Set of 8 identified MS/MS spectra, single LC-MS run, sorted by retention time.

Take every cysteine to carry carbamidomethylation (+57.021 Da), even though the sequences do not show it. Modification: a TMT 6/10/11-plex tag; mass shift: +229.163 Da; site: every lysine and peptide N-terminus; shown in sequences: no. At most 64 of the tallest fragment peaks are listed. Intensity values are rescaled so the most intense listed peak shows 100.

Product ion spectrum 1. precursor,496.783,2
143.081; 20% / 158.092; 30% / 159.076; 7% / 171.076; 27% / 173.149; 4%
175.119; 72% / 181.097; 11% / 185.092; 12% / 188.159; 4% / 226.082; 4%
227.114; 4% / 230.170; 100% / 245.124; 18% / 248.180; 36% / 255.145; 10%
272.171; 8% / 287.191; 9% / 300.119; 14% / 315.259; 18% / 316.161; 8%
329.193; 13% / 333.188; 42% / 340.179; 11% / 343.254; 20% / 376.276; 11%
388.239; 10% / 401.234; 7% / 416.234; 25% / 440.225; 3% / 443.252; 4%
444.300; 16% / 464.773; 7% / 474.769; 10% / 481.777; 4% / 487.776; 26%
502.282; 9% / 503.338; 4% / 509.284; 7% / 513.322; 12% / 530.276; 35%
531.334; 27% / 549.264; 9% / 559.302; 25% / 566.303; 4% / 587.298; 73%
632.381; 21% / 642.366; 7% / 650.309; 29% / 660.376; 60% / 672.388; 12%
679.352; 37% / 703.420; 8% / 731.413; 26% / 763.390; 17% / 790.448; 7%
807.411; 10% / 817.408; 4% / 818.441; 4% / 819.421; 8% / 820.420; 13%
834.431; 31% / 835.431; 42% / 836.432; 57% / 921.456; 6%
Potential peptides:
#1 LTSEASR, 0.99
Formula: C38[13C]4H74N11[15N]O15; Theoretical neutral mass: 991.5501 Da; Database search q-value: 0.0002; Protein: Scavenger receptor cysteine-rich type 1 protein M130 (CD163, Q86VB7); Protein positions: 826-832
Peak assignments:
ion	m/z
y1	175.119
y3	333.188
y5	549.264
y6	650.309
b1	343.254
b2	444.300
b3	531.334
b4	660.376
b5	731.413
b6	818.441
y1-NH3	158.092
y2-NH3	245.124
y3-NH3	316.161
b3-H2O	513.322
b4-H2O	642.366
a1	315.259
a3	503.338
a4	632.381
a5	703.420
a6	790.448
precursor-H2O²⁺	487.776
cleaved tag	230.170

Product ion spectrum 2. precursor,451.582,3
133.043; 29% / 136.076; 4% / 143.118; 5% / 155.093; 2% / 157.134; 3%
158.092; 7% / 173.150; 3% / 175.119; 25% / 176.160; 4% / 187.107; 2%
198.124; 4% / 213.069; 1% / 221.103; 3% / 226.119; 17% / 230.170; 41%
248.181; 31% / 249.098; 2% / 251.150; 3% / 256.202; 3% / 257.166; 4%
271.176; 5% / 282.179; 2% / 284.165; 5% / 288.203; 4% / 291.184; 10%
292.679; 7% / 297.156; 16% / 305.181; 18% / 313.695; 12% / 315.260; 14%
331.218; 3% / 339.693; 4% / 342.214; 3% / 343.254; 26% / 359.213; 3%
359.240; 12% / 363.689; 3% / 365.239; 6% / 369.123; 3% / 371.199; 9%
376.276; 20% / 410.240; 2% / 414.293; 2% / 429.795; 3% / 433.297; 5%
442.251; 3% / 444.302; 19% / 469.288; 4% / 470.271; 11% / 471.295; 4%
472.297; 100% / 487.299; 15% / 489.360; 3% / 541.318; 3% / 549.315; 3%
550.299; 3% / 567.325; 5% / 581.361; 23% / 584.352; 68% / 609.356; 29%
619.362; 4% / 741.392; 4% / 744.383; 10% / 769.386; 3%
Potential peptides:
#1 LEHCPQALR, 0.99
Formula: C55[13C]4H98N17[15N]O16S; Theoretical neutral mass: 1351.7233 Da; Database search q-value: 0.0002; Protein: Integrator complex assembly factor BRAT1 (BRAT1, Q6PJG6); Protein positions: 305-313
Peak assignments:
ion	m/z
y1	175.119
y2	288.203
y3	359.240
y4	487.299
y5	584.352
y5²⁺	292.679
y6	744.383
b1	343.254
b2	472.297
b3	609.356
b3²⁺	305.181
b4	769.386
y1-NH3	158.092
y2-NH3	271.176
y3-NH3	342.214
y4-H2O	469.288
y4-NH3	470.271
y5-NH3	567.325
y5-NH3²⁺	284.165
a1	315.260
a2	444.302
a3	581.361
a4	741.392
internal PQ-CO	198.124
internal PQ	226.119
internal PQA	297.156
internal PQAL	410.240
imm C(cam)	133.043
cleaved tag	230.170

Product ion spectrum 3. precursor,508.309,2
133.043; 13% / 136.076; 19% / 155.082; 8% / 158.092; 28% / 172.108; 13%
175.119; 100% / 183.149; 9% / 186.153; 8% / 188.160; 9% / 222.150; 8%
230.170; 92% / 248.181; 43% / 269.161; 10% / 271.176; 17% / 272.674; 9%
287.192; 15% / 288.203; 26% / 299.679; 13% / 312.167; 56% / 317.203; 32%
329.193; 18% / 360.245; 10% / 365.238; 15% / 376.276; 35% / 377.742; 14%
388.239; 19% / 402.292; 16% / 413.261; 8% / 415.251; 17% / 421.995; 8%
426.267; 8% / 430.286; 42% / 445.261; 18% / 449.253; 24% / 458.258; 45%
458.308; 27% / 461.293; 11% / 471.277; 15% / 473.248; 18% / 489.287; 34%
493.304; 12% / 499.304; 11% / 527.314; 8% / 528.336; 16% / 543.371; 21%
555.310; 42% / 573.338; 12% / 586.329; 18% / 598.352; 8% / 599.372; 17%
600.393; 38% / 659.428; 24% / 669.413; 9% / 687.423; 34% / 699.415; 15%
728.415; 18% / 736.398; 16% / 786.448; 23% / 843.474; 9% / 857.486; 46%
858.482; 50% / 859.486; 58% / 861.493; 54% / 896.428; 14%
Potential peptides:
#1 SLIGSPGR, 0.99
Formula: C41[13C]4H79N12[15N]O13; Theoretical neutral mass: 1014.6025 Da; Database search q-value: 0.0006; Protein: Nuclear receptor corepressor 2 (NCOR2, Q9Y618); Protein positions: 1475-1482
Peak assignments:
ion	m/z
y1	175.119
y3	329.193
y5	473.248
y6	586.329
y7	699.415
b1	317.203
b2	430.286
b3	543.371
b4	600.393
b5	687.423
y1-NH3	158.092
y3-NH3	312.167
b5-H2O	669.413
a2	402.292
a5	659.428
precursor-H2O²⁺	499.304
cleaved tag	230.170
Further peaks fit a co-eluting peptide: GTTHCYDGLLR (3+, m/z 507.93): y2 288.203, b2 388.239, y4 458.308, b3 489.287, y5 573.338, y6 736.398, y7 896.428

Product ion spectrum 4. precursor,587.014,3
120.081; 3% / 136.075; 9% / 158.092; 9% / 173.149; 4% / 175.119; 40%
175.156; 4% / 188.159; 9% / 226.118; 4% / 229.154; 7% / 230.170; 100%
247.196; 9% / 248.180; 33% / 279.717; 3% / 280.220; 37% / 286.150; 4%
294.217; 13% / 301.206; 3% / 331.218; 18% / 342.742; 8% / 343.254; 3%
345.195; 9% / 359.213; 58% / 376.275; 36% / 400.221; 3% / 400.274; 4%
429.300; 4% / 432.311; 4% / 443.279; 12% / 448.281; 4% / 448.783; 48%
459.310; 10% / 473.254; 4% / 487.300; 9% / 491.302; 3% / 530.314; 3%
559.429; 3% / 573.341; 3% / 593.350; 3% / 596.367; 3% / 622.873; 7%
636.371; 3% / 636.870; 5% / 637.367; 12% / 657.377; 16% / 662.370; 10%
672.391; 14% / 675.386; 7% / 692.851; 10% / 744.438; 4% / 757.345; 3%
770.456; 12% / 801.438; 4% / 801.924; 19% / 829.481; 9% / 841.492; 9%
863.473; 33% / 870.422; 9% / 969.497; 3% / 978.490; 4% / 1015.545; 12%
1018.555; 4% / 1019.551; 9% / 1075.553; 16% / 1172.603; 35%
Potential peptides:
#1 KPPDYNVALQR, 0.99
Formula: C74[13C]8H133N19[15N]2O21; Theoretical neutral mass: 1758.0194 Da; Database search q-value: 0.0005; Protein: Rap guanine nucleotide exchange factor 2 (RAPGEF2, Q9Y4G8); Protein positions: 1424-1434
Peak assignments:
ion	m/z
y1	175.119
y4	487.300
y7	863.473
y8	978.490
y9	1075.553
y10	1172.603
b1²⁺	294.217
b2²⁺	342.742
b4²⁺	448.783
b5²⁺	530.314
b7²⁺	636.870
b8²⁺	672.391
y1-NH3	158.092
y2-NH3	286.150
a1	559.429
imm Y	136.075
cleaved tag	230.170

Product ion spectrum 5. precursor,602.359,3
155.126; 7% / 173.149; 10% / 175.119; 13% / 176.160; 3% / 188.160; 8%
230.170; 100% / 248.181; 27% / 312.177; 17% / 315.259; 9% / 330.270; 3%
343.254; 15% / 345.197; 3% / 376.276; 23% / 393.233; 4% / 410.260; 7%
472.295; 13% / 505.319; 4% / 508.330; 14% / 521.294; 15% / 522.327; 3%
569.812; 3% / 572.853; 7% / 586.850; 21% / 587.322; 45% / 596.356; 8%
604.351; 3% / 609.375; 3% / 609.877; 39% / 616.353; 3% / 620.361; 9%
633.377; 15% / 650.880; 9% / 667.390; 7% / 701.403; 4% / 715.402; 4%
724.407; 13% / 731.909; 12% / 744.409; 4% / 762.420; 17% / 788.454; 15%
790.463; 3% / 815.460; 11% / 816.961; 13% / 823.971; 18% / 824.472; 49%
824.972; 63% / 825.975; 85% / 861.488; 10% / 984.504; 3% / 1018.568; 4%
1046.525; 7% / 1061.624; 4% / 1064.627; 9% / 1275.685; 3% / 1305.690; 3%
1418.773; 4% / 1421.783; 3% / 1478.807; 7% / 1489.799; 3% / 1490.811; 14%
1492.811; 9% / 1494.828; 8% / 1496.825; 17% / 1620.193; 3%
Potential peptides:
#1 LEDKVEQEK, 0.99
Formula: C71[13C]12H140N15[15N]3O25; Theoretical neutral mass: 1804.0551 Da; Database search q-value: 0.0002; Protein: GTPase IMAP family member 4 (GIMAP4, Q9NUV9); Protein positions: 266-274
Peak assignments:
ion	m/z
y1	376.276
y2	505.319
y3	633.377
y4	762.420
y5	861.488
y6²⁺	609.877
y7²⁺	667.390
y8²⁺	731.909
b1	343.254
b2	472.295
b3	587.322
b5²⁺	522.327
b6²⁺	586.850
b7²⁺	650.880
b8²⁺	715.402
y3-NH3	616.353
y4-H2O	744.409
a1	315.259
precursor-H2O³⁺	596.356
internal EDKV	701.403
cleaved tag	230.170

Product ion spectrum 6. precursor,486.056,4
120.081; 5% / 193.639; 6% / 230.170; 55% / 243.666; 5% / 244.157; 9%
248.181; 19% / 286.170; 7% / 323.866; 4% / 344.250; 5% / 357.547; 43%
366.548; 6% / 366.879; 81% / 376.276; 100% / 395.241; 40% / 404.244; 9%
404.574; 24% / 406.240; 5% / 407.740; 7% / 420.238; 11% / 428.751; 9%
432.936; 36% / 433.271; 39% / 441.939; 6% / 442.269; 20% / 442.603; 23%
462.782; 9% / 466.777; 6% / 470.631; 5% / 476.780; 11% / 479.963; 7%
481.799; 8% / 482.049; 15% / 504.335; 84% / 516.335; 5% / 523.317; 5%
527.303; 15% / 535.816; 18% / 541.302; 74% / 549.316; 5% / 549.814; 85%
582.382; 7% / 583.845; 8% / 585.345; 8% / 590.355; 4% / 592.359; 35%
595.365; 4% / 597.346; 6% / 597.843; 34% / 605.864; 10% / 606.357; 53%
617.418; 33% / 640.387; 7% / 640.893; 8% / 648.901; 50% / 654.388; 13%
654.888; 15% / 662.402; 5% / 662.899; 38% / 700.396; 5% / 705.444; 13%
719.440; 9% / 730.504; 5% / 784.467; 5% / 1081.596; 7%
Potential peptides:
#1 RANERLELLLQK, 0.99
Formula: C80[13C]8H155N23[15N]2O23; Theoretical neutral mass: 1940.1937 Da; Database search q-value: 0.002
Peak assignments:
ion	m/z
y1	376.276
y2	504.335
y3	617.418
y4	730.504
b1²⁺	193.639
b4	700.396
b5²⁺	428.751
b5³⁺	286.170
b6³⁺	323.866
b7²⁺	549.814
b7³⁺	366.879
b8²⁺	606.357
b8³⁺	404.574
b9²⁺	662.899
b9³⁺	442.269
b10²⁺	719.440
b10³⁺	479.963
y2-NH3²⁺	244.157
b5-NH3²⁺	420.238
b6-NH3²⁺	476.780
b7-NH3	1081.596
b7-NH3²⁺	541.302
b8-H2O²⁺	597.346
b8-NH3²⁺	597.843
b9-NH3²⁺	654.388
precursor-NH3⁴⁺	481.799
cleaved tag	230.170
b9³⁺ 13C	442.603
precursor-NH3⁴⁺ 13C	482.049
b9-NH3²⁺ 13C	654.888

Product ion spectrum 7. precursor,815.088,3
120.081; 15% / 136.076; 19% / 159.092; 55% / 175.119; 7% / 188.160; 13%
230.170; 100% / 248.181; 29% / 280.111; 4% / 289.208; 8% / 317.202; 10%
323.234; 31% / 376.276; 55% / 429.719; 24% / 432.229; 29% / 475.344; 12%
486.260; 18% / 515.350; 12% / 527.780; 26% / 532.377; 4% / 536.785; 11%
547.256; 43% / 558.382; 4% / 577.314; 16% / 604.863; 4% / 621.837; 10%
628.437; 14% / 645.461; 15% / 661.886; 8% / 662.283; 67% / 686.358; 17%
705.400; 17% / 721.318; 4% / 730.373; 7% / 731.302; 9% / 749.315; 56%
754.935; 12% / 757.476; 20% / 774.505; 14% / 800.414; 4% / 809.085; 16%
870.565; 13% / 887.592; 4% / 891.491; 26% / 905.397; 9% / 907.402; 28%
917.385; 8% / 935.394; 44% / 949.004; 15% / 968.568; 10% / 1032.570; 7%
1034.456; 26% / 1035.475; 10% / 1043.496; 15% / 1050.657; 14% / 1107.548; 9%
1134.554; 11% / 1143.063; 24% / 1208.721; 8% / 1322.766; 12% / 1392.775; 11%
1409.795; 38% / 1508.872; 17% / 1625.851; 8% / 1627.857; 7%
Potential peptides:
#1 SDDDSWVSNGTYLELRK, 0.99
Formula: C101[13C]8H169N25[15N]2O36; Theoretical neutral mass: 2442.2433 Da; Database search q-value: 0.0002; Protein: Oxysterol-binding protein-related protein 3 (OSBPL3, Q9H4L5); Protein positions: 858-874
Peak assignments:
ion	m/z
y1	376.276
y2	532.377
y3	645.461
y3²⁺	323.234
y4	774.505
y5	887.592
y6	1050.657
y8	1208.721
y8²⁺	604.863
y9	1322.766
y9²⁺	661.886
y10	1409.795
y10²⁺	705.400
y11	1508.872
y11²⁺	754.935
y13²⁺	891.491
y14²⁺	949.004
b1	317.202
b2	432.229
b3	547.256
b4	662.283
b5	749.315
b6	935.394
b7	1034.456
y2-NH3	515.350
y3-NH3	628.437
y4-NH3	757.476
y5-NH3	870.565
y10-NH3	1392.775
b5-H2O	731.302
b6-H2O	917.385
a1	289.208
a5	721.318
a6	907.402
precursor-H2O³⁺	809.085
imm Y	136.076
imm W	159.092
cleaved tag	230.170

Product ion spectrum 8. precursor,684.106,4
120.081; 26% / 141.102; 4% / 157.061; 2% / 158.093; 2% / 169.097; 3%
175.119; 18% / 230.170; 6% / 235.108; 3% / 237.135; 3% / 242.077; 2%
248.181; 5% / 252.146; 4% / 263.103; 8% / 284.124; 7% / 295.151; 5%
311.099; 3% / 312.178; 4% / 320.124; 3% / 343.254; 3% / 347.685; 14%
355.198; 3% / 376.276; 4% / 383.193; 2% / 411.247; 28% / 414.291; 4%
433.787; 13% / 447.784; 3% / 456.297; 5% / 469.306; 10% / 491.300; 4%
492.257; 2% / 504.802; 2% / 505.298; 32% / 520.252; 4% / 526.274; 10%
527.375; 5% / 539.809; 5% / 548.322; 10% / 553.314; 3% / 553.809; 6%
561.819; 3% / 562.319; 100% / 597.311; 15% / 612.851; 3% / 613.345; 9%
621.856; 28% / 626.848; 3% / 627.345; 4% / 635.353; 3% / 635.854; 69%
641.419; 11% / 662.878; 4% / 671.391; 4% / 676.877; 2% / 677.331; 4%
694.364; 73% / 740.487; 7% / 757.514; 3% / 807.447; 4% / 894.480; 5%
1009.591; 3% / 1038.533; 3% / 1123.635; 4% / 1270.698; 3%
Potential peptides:
#1 LALNVM[Oxidation]ADNFVFDGSSLPADVHR, 0.90
Formula: C118[13C]4H190N31[15N]O37S; Theoretical neutral mass: 2732.3795 Da; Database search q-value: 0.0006; Protein: Lipid scramblase CLPTM1L (CLPTM1L, Q96KA5); Protein positions: 174-196
Peak assignments:
ion	m/z
y1	175.119
y2	312.178
y3	411.247
y4	526.274
y5	597.311
y6	694.364
y6²⁺	347.685
y7	807.447
y8	894.480
y10	1038.533
b1	343.254
b2	414.291
b3	527.375
b4	641.419
b5	740.487
y1-NH3	158.093
y2-NH3	295.151
y6-NH3	677.331
b8-CH4SO	1009.591
b9-CH4SO	1123.635
b10-CH4SO	1270.698
internal PAD	284.124
internal FDG	320.124
internal PADV	383.193
internal PADVH	520.252
imm F	120.081
cleaved tag	230.170

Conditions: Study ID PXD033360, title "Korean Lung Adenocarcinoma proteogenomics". The biological source of the sample is Homo sapiens. The sample: material: lung tissue; clinical group: never-smoker lung adenocarcinoma without EGFR or ALK alteration; extract: tryptic peptides, high-pH reversed-phase fraction, global proteome; fraction: 10. The proteins were cleaved with trypsin. These are HCD spectra acquired on Q Exactive.